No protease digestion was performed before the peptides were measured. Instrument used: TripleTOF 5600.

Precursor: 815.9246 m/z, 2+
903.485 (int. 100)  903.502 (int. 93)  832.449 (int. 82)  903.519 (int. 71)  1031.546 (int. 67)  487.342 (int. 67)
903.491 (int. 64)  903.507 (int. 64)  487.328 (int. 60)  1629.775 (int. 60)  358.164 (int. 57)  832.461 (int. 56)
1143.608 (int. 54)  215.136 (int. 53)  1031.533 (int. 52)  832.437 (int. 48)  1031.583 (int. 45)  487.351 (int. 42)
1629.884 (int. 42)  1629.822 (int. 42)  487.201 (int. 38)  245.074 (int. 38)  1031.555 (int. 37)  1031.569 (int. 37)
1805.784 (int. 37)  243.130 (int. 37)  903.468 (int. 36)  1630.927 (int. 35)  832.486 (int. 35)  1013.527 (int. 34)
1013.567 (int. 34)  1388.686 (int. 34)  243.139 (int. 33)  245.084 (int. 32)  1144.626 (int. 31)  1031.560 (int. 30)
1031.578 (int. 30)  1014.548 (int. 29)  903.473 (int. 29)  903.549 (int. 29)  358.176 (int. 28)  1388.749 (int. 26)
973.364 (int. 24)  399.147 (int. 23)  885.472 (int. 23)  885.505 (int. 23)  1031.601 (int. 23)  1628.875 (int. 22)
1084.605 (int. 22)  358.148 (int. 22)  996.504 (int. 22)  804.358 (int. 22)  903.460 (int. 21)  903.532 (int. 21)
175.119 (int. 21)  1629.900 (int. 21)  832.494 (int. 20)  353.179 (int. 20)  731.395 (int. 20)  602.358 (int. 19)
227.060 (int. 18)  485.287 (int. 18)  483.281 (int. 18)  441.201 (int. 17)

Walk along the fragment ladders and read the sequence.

Precursor at m/z 815.9246 and 2+, hence neutral mass 1629.835 Da.

y ions, from the C-terminus, starting at water plus a proton (19.018):
y1 175.119: +156.101 = R
y(n) 487.342: +312.223 = residues left unassigned
y(n) 602.358: +115.016 = D
y(n) 731.395: +129.037 = E
y(n) 832.449: +101.054 = T
y(n) 903.491: +71.042 = A
y(n) 1031.546: +128.055 = Q
y(n) 1144.626: +113.080 = L/I
y(n) 1388.686: +244.060 = a gap consistent with D + E
Beyond the last y ion, up to the whole peptide (MH+): 242.16 = a gap consistent with K + N

b fragments, read from the N-terminus, starting with one proton (1.007):
b2 243.130: +242.123 = a gap consistent with E + L/I, or K + N
b3 358.164: +115.034 = D
b4 487.201: +129.037 = E

What the steps support is (242.123 Da)DELQATED(312.223 Da)R; they leave the rest open. Read L as L or I.

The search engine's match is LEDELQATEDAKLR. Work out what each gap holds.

The gap of 242.123 is LE, calculated 242.127.
The gap of 312.223 is AKL, calculated 312.216.
The whole peptide comes to 1629.821 Da, against 1629.835 measured.

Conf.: near certain
Explained peaks: y1 175.119, a2 215.136, b2 243.130, b3 358.164, b4 487.201, y4 487.342, y5 602.358, y6 731.395, y7 832.449, y8-18 885.472, y8 903.491, y9-18 1013.527, y9-17 1014.548, y9 1031.546, y10 1144.626, y12 1388.686